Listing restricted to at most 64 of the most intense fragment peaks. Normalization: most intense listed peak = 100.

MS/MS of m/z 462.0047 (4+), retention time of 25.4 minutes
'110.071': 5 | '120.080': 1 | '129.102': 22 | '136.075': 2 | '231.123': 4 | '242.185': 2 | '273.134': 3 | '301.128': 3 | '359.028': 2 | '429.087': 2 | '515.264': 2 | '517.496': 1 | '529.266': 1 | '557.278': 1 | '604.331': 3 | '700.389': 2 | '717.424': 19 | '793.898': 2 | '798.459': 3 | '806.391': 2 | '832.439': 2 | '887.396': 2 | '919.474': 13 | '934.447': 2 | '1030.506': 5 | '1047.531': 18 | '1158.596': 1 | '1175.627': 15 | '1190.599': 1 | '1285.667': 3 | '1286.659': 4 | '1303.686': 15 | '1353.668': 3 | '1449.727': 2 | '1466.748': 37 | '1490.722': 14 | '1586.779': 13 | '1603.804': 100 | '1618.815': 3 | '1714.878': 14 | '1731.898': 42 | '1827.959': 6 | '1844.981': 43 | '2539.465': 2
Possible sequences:
  IKHYQKQSDGLCRRL 0.99
Chemical formula: C79H133N27O22S
Calculated monoisotopic mass: 1843.9839 Da
Precursor mass error: +3.1 ppm
Intensity explained: 79%
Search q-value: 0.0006
Ion assignments:
'110.071': 5 immonium H | '120.080': 1 ? | '129.102': 22 ? | '136.075': 2 immonium Y | '231.123': 4 ? | '242.185': 2 b2 | '273.134': 3 HY-28 internal | '301.128': 3 HY internal | '359.028': 2 ? | '429.087': 2 ? | '515.264': 2 y9-18^2 | '517.496': 1 ? | '529.266': 1 ? | '557.278': 1 KHYQ internal | '604.331': 3 ? | '700.389': 2 y6-17 | '717.424': 19 ? | '793.898': 2 y13-17^2 | '798.459': 3 b6 | '806.391': 2 ? | '832.439': 2 y7 | '887.396': 2 ? | '919.474': 13 y8 | '934.447': 2 ? | '1030.506': 5 y9-17 | '1047.531': 18 y9 | '1158.596': 1 y10-17 | '1175.627': 15 y10 | '1190.599': 1 ? | '1285.667': 3 y11-18 | '1286.659': 4 y11-17 | '1303.686': 15 y11 | '1353.668': 3 ? | '1449.727': 2 y12-17 | '1466.748': 37 y12 | '1490.722': 14 ? | '1586.779': 13 y13-17 | '1603.804': 100 y13 | '1618.815': 3 ? | '1714.878': 14 y14-17 | '1731.898': 42 y14 | '1827.959': 6 ? | '1844.981': 43 precursor | '2539.465': 2 ?

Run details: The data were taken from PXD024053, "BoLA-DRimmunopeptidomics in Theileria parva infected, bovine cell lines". The sample was prepared from Bos taurus. Immunopeptidomics of Theileria parva-infected bovine lymphocyte cell lines with defined BoLA genotypes, to identify parasite peptides presented by BoLA-I and BoLA-DR as candidate T-cell antigens. These runs hold BoLA-DR (ILA-21) eluted peptides from individual cell lines, split into pooled odd and even HPLC fractions. Data were acquired on peptides that had not been treated with a protease.